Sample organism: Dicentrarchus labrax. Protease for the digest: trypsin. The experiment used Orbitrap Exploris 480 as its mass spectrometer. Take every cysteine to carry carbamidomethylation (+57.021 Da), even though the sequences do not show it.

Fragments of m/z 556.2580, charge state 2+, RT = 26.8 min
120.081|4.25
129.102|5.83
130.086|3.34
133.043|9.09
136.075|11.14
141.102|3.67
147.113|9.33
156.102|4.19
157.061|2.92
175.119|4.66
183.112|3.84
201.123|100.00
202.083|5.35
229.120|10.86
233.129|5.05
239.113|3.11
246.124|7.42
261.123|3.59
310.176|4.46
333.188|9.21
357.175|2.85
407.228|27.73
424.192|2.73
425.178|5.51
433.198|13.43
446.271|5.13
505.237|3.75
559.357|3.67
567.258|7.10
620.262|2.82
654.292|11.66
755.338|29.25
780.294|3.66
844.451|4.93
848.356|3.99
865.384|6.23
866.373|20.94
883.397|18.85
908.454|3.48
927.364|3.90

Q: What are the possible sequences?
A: DIQTSCPYK - 99%

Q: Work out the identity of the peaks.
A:
mz,ion
147.11,y_1
310.18,y_2
407.23,y_3
567.26,y_4
654.29,y_5
755.34,y_6
883.40,y_7
229.12,b_2
357.18,b_3
129.10,y_1-H2O
130.09,y_1-NH3
865.38,y_7-H2O
866.37,y_7-NH3
433.20,y_7-H2O 2+
201.12,a_2
233.13,int(PY-CO)
261.12,int(PY)
133.04,immonium C(cam)
136.08,immonium Y

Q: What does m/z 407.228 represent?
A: m/z 407.228 is y_3: the last 3 residues (PYK), charge 1+.

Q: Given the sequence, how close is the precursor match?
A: Calc. m/z 556.2581, error -0.1 ppm.

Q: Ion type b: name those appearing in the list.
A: b2 and b3.